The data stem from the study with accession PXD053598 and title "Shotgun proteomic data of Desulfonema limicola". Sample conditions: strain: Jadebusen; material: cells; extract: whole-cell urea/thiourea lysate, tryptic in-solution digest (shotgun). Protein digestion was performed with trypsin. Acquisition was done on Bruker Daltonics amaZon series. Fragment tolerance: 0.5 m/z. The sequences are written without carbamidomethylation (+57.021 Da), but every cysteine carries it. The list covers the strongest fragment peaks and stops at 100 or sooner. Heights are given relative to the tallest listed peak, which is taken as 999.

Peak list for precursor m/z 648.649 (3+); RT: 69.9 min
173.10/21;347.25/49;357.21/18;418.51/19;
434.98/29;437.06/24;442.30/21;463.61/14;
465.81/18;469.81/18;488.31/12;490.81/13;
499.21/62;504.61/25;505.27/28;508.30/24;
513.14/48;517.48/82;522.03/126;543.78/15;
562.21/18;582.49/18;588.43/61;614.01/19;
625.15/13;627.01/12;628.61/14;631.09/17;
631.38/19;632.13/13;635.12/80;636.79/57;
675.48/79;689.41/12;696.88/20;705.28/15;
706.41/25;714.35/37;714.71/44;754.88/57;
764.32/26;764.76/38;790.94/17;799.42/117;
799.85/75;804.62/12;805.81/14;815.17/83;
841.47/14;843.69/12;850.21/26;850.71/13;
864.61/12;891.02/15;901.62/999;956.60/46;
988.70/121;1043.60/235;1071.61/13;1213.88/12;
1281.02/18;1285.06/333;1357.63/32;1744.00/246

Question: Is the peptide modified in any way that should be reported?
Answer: None to report.

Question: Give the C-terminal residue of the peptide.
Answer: Lysine (K)

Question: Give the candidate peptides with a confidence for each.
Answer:
- SIDPNDKDASPESAVATVK, confident

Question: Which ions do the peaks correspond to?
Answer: 347.25 = y(3), 517.48 = y(5), 675.48 = y(7), 901.62 = y(9), 988.70 = y(10), 815.17 = y(16)²⁺, 1744.00 = y(17), 956.60 = b(9), 1043.60 = b(10), 714.71 = b(14)²⁺, 764.32 = b(15)²⁺, 799.42 = b(16)²⁺, 850.21 = b(17)²⁺, 442.30 = y(9)-H2O²⁺, 754.88 = b(15)-H2O²⁺

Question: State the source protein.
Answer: Acetyl-CoA decarbonylase/synthase complex, subunit delta (cdhD, A0A975B9A4), residues 98 to 116.

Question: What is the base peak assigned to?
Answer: The annotation at m/z 901.62 is y(9), which stands for the last 9 residues (PESAVATVK), charge 1+.

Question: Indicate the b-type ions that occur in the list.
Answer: b9, b10, b14, b15, b16 and b17.

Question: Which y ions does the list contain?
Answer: y3, y5, y7, y9, y10, y16 and y17.